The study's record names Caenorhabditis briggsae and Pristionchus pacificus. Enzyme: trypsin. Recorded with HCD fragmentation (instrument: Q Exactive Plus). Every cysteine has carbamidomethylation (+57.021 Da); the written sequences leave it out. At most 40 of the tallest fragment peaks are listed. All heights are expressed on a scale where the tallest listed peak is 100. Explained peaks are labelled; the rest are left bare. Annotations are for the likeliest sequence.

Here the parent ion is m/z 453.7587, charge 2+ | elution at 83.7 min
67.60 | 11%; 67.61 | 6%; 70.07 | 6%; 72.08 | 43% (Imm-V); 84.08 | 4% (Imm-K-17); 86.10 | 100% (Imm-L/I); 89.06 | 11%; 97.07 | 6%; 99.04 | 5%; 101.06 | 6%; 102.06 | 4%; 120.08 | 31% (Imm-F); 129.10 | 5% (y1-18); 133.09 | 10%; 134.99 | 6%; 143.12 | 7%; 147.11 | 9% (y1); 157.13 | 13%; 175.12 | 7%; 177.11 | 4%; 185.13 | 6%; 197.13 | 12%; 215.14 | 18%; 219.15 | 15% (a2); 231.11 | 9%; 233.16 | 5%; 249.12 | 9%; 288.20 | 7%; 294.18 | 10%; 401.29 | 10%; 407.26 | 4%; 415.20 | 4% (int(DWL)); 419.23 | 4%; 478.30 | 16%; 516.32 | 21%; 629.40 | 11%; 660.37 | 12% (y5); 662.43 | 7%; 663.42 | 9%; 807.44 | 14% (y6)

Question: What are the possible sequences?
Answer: VFDWLVK
How sure: good, 90%

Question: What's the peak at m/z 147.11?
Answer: The ion y1 gives the peak at m/z 147.11; it corresponds to the last residue (K), charge 1+.

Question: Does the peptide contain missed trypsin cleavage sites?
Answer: No, none.